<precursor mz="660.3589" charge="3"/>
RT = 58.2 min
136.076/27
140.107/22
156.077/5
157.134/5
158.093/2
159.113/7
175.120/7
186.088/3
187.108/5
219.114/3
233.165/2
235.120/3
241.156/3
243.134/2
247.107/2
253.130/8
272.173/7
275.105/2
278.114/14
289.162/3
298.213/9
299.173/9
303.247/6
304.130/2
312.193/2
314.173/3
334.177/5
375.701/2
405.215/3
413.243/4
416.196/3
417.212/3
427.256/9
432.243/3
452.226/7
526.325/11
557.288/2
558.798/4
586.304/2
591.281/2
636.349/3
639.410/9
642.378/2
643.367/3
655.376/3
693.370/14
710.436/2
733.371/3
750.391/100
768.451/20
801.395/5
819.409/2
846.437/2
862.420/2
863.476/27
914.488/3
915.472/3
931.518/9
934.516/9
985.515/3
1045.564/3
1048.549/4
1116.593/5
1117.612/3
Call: LK[+56.0262]EVLEYNAIGGK[+56.0262]YNR - 85%
Theoretical neutral mass: 1978.0524 Da
Intensity explained: 72%
Backbone bonds with an ion: 14 of 15
Order not shown by the fragments: L1-K2
Identified fragments:
136.076/27 imm(Y)
140.107/22 n/a
156.077/5 n/a
157.134/5 n/a
158.093/2 y1-NH3
159.113/7 n/a
175.120/7 y1
186.088/3 int(NA)
187.108/5 n/a
219.114/3 n/a
233.165/2 n/a
235.120/3 n/a
241.156/3 n/a
243.134/2 int(LE)
247.107/2 n/a
253.130/8 n/a
272.173/7 n/a
275.105/2 n/a
278.114/14 int(YN)
289.162/3 y2
298.213/9 b2
299.173/9 int(NAI)
303.247/6 n/a
304.130/2 n/a
312.193/2 n/a
314.173/3 int(K[+56.0262]E)
334.177/5 n/a
375.701/2 y6++
405.215/3 int(GK[+56.0262]Y)
413.243/4 int(K[+56.0262]EV)
416.196/3 n/a
417.212/3 n/a
427.256/9 b3
432.243/3 y7++
452.226/7 y3
526.325/11 b4
557.288/2 n/a
558.798/4 b9++
586.304/2 n/a
591.281/2 n/a
636.349/3 y4
639.410/9 b5
642.378/2 n/a
643.367/3 n/a
655.376/3 n/a
693.370/14 y5
710.436/2 n/a
733.371/3 y6-NH3
750.391/100 y6
768.451/20 b6
801.395/5 n/a
819.409/2 n/a
846.437/2 n/a
862.420/2 n/a
863.476/27 y7
914.488/3 b7-NH3
915.472/3 n/a
931.518/9 b7
934.516/9 y8
985.515/3 n/a
1045.564/3 b8
1048.549/4 y9
1116.593/5 b9
1117.612/3 n/a

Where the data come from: The material is from Homo sapiens. Sample conditions: strain: U2OS; material: cells (histone gel bands from total extract). Enzymatic digestion was performed using trypsin. The instrument in this experiment was Q Exactive HF; ions were fragmented by HCD.